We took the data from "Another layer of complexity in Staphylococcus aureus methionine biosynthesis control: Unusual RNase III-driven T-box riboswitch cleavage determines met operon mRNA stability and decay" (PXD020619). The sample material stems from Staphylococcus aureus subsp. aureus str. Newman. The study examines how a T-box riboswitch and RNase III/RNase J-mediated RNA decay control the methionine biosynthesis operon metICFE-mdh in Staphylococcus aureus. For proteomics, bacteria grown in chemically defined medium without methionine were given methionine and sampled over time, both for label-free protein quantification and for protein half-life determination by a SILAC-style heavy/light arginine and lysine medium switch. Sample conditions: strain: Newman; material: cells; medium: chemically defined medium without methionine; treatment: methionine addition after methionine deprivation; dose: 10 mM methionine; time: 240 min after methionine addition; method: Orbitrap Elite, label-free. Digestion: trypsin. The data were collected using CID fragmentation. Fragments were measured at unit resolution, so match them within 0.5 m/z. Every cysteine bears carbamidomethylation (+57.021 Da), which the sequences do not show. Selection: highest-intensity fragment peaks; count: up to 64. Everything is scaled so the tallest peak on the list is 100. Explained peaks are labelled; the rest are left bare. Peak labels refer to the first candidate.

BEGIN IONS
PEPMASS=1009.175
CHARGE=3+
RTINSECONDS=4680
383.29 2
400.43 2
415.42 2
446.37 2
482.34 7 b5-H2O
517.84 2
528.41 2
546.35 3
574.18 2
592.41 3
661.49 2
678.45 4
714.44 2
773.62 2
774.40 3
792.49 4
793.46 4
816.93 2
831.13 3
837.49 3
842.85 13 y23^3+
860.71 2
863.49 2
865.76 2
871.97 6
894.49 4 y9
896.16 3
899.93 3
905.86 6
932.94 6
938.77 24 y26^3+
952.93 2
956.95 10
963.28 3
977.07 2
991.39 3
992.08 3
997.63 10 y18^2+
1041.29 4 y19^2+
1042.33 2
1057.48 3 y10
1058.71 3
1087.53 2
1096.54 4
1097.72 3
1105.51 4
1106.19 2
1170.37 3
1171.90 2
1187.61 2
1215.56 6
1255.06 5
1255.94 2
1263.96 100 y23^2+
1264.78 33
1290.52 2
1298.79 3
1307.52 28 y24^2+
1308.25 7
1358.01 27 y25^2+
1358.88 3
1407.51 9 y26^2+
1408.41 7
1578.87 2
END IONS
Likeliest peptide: LVVTSPGYQSFNTPHQVLYTGNSGTTTR (probable)
Calculated mass: 3024.4941 Da; Explained intensity: 53%; Protein: 3-phosphoshikimate 1-carboxyvinyltransferase (aroA, A6QH15); Protein positions: 72-99; Observed mass: 3024.503 Da; Residues whose order the peaks leave open: L1-V2, P6-Q9, F11-L18, T20-R28